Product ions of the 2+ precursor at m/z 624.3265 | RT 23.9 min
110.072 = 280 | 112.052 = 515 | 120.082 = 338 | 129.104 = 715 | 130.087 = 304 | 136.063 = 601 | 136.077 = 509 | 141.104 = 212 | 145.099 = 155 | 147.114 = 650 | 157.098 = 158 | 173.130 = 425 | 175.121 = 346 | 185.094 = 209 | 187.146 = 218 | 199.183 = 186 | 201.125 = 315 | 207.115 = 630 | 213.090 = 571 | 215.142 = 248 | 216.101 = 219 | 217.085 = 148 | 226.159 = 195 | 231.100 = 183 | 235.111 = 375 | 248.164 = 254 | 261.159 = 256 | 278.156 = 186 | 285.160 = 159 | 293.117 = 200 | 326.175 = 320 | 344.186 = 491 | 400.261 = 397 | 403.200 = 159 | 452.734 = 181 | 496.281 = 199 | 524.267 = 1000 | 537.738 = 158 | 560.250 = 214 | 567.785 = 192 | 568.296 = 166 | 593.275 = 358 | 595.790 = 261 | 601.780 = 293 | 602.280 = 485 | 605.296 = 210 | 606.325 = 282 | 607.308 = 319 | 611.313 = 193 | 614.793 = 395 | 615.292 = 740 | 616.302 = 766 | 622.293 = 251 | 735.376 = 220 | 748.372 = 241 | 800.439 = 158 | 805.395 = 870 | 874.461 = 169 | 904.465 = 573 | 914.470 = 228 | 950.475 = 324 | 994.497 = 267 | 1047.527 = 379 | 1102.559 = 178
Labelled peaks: y1 147.114, y2 278.156, y5 622.293, y6 735.376, y8 950.475, y9 1047.527, y9 2+ 524.267, y10 2+ 567.785, b2 201.125, y1-H2O 129.104, y1-NH3 130.087, a2 173.130
First choice: ISPSQLTNEMK (confidence 99%)
Modifications: none; Bonds covered: 7 of 10; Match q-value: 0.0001; Neutral mass: 1246.638 Da

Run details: Digestion protease: trypsin. Measured on Orbitrap Fusion (HCD).